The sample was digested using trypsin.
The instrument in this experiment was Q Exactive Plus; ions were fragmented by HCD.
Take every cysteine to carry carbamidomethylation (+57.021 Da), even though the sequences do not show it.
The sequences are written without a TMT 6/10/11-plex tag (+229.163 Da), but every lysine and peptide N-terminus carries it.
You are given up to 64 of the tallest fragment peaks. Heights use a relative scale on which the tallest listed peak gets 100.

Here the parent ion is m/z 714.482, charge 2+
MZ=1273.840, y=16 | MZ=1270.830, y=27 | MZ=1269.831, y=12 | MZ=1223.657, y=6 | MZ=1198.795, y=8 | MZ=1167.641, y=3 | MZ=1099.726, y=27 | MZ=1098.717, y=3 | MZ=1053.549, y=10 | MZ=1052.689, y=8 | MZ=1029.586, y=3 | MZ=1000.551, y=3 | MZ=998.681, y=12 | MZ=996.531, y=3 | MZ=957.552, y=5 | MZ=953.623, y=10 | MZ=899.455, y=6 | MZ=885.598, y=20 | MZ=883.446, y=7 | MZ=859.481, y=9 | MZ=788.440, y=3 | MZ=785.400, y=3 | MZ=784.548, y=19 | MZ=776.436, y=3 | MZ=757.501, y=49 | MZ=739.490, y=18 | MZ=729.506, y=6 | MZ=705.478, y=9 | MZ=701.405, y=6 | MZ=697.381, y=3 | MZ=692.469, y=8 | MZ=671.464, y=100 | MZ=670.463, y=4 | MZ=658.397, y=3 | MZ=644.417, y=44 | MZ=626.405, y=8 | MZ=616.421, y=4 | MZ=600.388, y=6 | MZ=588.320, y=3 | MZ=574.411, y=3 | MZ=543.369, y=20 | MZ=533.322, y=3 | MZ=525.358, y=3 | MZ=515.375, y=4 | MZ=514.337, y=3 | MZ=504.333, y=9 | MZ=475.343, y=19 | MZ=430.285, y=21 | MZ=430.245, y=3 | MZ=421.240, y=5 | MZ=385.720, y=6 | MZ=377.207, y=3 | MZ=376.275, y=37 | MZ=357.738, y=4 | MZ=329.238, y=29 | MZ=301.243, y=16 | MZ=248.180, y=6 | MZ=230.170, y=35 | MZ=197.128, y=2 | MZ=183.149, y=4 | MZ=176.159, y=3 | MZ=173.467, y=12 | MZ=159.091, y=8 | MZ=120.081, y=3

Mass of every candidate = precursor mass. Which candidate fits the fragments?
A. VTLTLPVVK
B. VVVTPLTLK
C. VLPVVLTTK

The answer is A.

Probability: 99%
What each peak is: 376.275 (y1); 475.343 (y2); 574.411 (y3); 671.464 (y4); 784.548 (y5); 885.598 (y6); 998.681 (y7); 1099.726 (y8); 329.238 (b1); 430.285 (b2); 543.369 (b3); 644.417 (b4); 757.501 (b5); 953.623 (b7); 1052.689 (b8); 525.358 (b3-H2O); 626.405 (b4-H2O); 739.490 (b5-H2O); 301.243 (a1); 515.375 (a3); 616.421 (a4); 729.506 (a5); 705.478 (precursor-H2O^2+); 197.128 (int. PV); 230.170 (intact tag)